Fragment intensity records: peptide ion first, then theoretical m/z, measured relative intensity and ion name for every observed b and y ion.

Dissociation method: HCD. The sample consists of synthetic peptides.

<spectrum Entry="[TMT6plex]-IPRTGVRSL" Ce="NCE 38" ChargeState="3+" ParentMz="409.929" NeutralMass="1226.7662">
<mzs>132.102 219.134 298.708 316.690 343.254 349.232 375.235 377.742 394.741 427.276 440.307 443.267 474.303 505.327 531.325 632.373 853.546 885.526</mzs>
<intensities>21 14 30 2 100 3 14 24 1 29 2 47 13 3 52 34 1 1</intensities>
<assignment>"y1" "y2" "b3²⁺" "y6²⁺" "b1" "b4²⁺" "y3" "b5²⁺" "y7²⁺" "b6²⁺" "b2" "y8²⁺" "y4" "b7²⁺" "y5" "y6" "b6" "y8"</assignment>
</spectrum>

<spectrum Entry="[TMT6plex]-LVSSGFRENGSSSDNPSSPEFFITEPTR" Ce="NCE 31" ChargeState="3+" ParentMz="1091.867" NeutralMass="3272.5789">
<mzs>175.119 343.254 373.219 442.323 488.793 502.262 529.355 553.314 603.310 610.335 618.817 682.362 716.394 754.375 769.394 820.477 826.908 863.462 883.929 932.455 975.971 1019.487 1132.535 1139.573 1206.069 1236.626 1279.604 1323.658 1329.607 1336.146 1373.123 1410.690 1416.639 1451.191 1466.173 1507.743 1550.241 1621.786 1652.808</mzs>
<intensities>6 9 15 7 3 3 2 2 5 2 2 2 3 5 2 3 100 6 23 3 9 18 9 3 5 21 6 5 2 2 3 3 7 6 8 10 2 22 2</intensities>
<assignment>"y1" "b1" "y3" "b2" "b7²⁺" "y4" "b3" "b8²⁺" "y5" "b9²⁺" "y10²⁺" "b11²⁺" "y6" "y13²⁺" "b13²⁺" "b6" "b14²⁺" "y7" "b15²⁺" "b16²⁺" "b17²⁺" "b18²⁺" "b20²⁺" "y9" "b21²⁺" "y10" "b22²⁺" "y11" "y24²⁺" "b23²⁺" "y25²⁺" "y12" "y26²⁺" "b25²⁺" "y27²⁺" "y13" "b27²⁺" "y14" "b14"</assignment>
</spectrum>

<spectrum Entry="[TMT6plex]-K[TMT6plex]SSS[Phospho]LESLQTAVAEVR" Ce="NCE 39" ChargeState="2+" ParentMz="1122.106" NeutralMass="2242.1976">
<mzs>175.119 274.187 403.230 474.267 573.336 587.428 644.373 674.460 745.420 749.900 761.492 873.479 986.563 1202.638 1315.722</mzs>
<intensities>69 100 8 17 13 60 19 21 17 6 11 11 15 8 12</intensities>
<assignment>"y1" "y2" "y3" "y4" "y5" "b1" "y6" "b2" "y7" "b9²⁺" "b3" "y8" "y9" "y11" "y12"</assignment>
</spectrum>

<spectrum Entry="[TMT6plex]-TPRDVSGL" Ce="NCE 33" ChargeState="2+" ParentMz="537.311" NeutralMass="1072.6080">
<mzs>132.102 189.123 276.155 331.218 350.203 375.224 399.737 443.253 471.764 699.399 743.405 942.521</mzs>
<intensities>15 27 17 26 100 1 9 13 21 2 25 1</intensities>
<assignment>"y1" "y2" "y3" "b1" "b4²⁺" "y4" "b5²⁺" "b6²⁺" "b7²⁺" "b4" "y7" "b7"</assignment>
</spectrum>

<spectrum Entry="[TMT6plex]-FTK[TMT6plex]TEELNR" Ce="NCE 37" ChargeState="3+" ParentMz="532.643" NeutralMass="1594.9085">
<mzs>175.119 289.162 377.239 402.246 418.276 468.800 478.286 531.289 533.321 559.822 597.842 610.346 654.384 660.331 711.406 761.379 1194.677</mzs>
<intensities>40 4 11 23 14 12 4 20 100 7 93 26 22 7 48 14 3</intensities>
<assignment>"y1" "y2" "b1" "y3" "b3²⁺" "b4²⁺" "b2" "y4" "b5²⁺" "y7²⁺" "b6²⁺" "y8²⁺" "b7²⁺" "y5" "b8²⁺" "y6" "b6"</assignment>
</spectrum>

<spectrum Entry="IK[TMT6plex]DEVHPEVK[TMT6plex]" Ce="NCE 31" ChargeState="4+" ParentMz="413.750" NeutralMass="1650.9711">
<mzs>236.178 293.692 351.223 376.276 419.753 469.287 471.349 475.344 476.277 513.636 524.803 533.808 586.376 589.324 591.322 604.387 701.440 715.419 814.487</mzs>
<intensities>2 1 21 22 19 4 3 16 2 37 5 5 4 1 28 11 100 2 2</intensities>
<assignment>"b2²⁺" "b3²⁺" "y4²⁺" "y1" "y5²⁺" "y6²⁺" "b2" "y2" "b6²⁺" "y9³⁺" "b7²⁺" "y7²⁺" "b3" "b8²⁺" "y8²⁺" "y3" "y4" "b4" "b5"</assignment>
</spectrum>

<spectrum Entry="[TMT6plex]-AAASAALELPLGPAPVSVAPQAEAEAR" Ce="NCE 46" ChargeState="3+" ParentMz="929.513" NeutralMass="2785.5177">
<mzs>175.119 246.156 301.207 372.244 375.199 443.282 446.236 530.314 601.351 646.315 672.388 785.472 871.427 914.514 942.464 1027.599 1041.532 1128.564 1227.633 1324.686 1395.723 1549.797</mzs>
<intensities>29 22 18 22 2 24 13 36 67 4 100 34 25 42 12 8 4 12 3 12 3 2</intensities>
<assignment>"y1" "y2" "b1" "b2" "y3" "b3" "y4" "b4" "b5" "y6" "b6" "b7" "y8" "b8" "y9" "b9" "y10" "y11" "y12" "y13" "y14" "y16"</assignment>
</spectrum>

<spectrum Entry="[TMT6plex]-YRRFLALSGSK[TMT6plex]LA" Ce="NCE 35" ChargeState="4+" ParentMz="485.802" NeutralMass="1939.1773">
<mzs>203.139 346.213 383.908 412.919 431.926 460.936 483.298 518.816 560.397 580.022 617.717 618.382 618.874 647.385 690.901 704.450 791.482</mzs>
<intensities>9 2 4 6 7 13 1 3 5 100 8 5 2 13 3 2 1</intensities>
<assignment>"y2" "b6³⁺" "b7³⁺" "b8³⁺" "b9³⁺" "b10³⁺" "b5²⁺" "b6²⁺" "y3" "b11³⁺" "b12³⁺" "y10²⁺" "b8²⁺" "b9²⁺" "b10²⁺" "y5" "y6"</assignment>
</spectrum>

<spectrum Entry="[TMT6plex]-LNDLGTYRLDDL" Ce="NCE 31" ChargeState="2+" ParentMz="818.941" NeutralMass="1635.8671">
<mzs>132.102 247.129 343.254 457.297 475.240 572.324 581.825 631.341 638.367 685.408 695.880 742.430 753.393 843.477 952.473 1006.541 1065.557 1180.584 1294.627</mzs>
<intensities>3 2 14 4 1 54 14 2 3 8 73 7 100 9 8 3 28 2 9</intensities>
<assignment>"y1" "y2" "b1" "b2" "y4" "b3" "b8²⁺" "y5" "b9²⁺" "b4" "b10²⁺" "b5" "b11²⁺" "b6" "y8" "b7" "y9" "y10" "y11"</assignment>
</spectrum>

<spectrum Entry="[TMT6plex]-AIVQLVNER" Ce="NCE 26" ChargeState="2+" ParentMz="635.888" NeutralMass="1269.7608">
<mzs>175.119 301.207 304.162 414.291 418.204 513.360 517.273 630.357 641.418 754.502 758.416 853.571 857.484 967.614 970.568 1096.656</mzs>
<intensities>100 91 12 76 14 47 14 21 61 84 41 80 74 26 91 93</intensities>
<assignment>"y1" "b1" "y2" "b2" "y3" "b3" "y4" "y5" "b4" "b5" "y6" "b6" "y7" "b7" "y8" "b8"</assignment>
</spectrum>